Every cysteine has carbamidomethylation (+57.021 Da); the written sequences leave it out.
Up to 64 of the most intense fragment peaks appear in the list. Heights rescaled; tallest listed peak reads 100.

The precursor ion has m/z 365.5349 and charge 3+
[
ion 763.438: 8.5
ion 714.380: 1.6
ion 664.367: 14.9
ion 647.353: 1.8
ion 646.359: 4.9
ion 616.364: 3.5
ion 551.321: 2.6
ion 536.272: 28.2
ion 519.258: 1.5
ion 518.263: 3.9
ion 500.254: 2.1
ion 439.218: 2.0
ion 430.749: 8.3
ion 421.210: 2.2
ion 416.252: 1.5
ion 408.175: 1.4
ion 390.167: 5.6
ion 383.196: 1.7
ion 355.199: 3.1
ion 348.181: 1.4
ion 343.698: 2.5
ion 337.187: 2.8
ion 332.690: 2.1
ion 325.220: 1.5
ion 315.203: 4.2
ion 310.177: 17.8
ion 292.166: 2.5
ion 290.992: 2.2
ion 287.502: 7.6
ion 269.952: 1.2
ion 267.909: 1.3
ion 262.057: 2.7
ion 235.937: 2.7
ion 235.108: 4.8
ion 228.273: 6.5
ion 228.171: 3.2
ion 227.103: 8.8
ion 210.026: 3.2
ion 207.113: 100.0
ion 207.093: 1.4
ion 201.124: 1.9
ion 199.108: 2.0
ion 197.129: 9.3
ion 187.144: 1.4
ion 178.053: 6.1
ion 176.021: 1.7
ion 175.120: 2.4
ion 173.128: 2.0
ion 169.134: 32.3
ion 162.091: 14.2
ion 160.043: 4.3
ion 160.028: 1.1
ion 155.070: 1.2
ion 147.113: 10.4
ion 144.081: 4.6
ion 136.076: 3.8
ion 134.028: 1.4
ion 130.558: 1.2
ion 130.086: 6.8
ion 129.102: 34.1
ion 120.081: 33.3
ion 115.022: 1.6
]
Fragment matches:
mz,ion
120.081,F immonium
129.102,y1-H2O
130.086,y1-NH3
136.076,Y immonium
147.113,y1
169.134,PV-CO internal
197.129,PV internal
199.108,PE-CO internal
207.113,a2
227.103,PE internal
228.171,VK internal
235.108,b2
287.502,y7³⁺
292.166,y2-H2O
310.177,y2
332.690,y5²⁺
337.187,KPE-H2O internal
355.199,KPE internal
390.167,PEY internal
421.210,y3-H2O
430.749,y7²⁺
439.218,y3
518.263,y4-H2O
536.272,y4
551.321,PVKPE internal
646.359,y5-H2O
664.367,y5
714.380,PVKPEY internal
763.438,y6
Assignment: SFPVKPEYK (0.99)
Modified residues: none | Theoretical neutral mass: 1093.5808 Da | Error: +1.9 ppm | Matched intensity: 80% | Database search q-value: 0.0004 | Protein match: Uncharacterized protein LOC112468567 (LOC112468567, A0A6J1RLN7) | Protein positions: 123-131 | Precursor neutral mass: 1093.583 Da

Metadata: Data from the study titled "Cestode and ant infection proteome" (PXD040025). The sample derives from Temnothorax nylanderi. The study asks how the cestode Anomotaenia brevis changes its ant intermediate host Temnothorax nylanderi, which lives longer and changes behaviour and colour when infected. Haemolymph proteomes of infected ants and uninfected ants were compared to find parasite-secreted proteins and shifts in host proteins. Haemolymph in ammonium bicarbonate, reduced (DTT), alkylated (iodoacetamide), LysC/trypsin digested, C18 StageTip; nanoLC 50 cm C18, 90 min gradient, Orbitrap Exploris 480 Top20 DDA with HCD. The protease used was trypsin. Fragmentation: HCD.